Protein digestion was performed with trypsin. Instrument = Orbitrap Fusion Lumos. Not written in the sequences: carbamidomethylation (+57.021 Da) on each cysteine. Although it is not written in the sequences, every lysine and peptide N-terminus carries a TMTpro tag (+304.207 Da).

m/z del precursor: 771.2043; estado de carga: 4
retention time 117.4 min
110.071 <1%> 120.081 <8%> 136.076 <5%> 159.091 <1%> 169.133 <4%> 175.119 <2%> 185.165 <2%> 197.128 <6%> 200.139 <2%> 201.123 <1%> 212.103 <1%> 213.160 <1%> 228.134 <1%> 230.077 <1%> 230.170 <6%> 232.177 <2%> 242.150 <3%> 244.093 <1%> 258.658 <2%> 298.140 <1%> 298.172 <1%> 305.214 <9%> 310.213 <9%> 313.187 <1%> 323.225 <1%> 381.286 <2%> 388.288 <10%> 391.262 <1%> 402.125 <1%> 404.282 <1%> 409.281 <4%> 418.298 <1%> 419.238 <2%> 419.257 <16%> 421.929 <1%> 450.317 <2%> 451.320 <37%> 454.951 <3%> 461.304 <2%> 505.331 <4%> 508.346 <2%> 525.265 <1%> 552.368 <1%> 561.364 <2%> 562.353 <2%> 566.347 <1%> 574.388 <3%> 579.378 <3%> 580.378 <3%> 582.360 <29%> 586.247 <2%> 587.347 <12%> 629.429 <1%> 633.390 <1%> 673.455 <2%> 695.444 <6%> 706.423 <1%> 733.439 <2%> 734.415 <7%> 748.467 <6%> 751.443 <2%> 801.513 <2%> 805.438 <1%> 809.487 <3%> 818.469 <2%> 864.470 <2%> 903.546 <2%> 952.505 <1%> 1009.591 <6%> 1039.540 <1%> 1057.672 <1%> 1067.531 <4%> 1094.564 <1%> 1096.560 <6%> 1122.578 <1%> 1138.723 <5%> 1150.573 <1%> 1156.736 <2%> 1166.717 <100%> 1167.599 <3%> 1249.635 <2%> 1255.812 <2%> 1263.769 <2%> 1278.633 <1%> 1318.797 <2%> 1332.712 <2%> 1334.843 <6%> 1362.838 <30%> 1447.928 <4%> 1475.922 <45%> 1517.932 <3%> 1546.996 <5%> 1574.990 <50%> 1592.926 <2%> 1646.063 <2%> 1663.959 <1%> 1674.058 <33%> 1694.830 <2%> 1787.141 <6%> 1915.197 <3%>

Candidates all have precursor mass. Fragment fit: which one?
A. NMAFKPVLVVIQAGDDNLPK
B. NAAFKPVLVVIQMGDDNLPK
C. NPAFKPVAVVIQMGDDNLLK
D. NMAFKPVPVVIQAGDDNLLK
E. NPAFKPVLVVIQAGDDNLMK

The answer is E. b and y ion matches: 2 for A, 2 for B, 7 for C, 3 for D and 18 for E.

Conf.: 99%
What each peak is:
m/z 451.320: y1
m/z 582.360: y2
m/z 695.444: y3
m/z 809.487: y4
m/z 1039.540: y6
m/z 1096.560: y7
m/z 1167.599: y8
m/z 419.257: b1
m/z 587.347: b3
m/z 734.415: b4
m/z 1166.717: b5
m/z 1263.769: b6
m/z 1362.838: b7
m/z 1475.922: b8
m/z 1574.990: b9
m/z 1674.058: b10
m/z 1787.141: b11
m/z 1915.197: b12
m/z 1150.573: y8-NH3
m/z 1278.633: y9-NH3
m/z 391.262: a1
m/z 706.423: a4
m/z 1138.723: a5
m/z 1334.843: a7
m/z 1447.928: a8
m/z 1546.996: a9
m/z 1646.063: a10
m/z 169.133: internal PV-CO
m/z 185.165: internal VL-CO
m/z 197.128: internal PV
m/z 200.139: internal NL-CO
m/z 213.160: internal VL
m/z 228.134: internal NL
m/z 230.077: internal DN
m/z 242.150: internal IQ
m/z 244.093: internal AGD
m/z 310.213: internal PVL
m/z 313.187: internal IQA
m/z 402.125: internal GDDN
m/z 409.281: internal PVLV
m/z 508.346: internal PVLVV
m/z 580.378: internal FK
m/z 629.429: internal KPV
m/z 748.467: internal PAFK
m/z 120.081: imm(F)
m/z 305.214: cleaved tag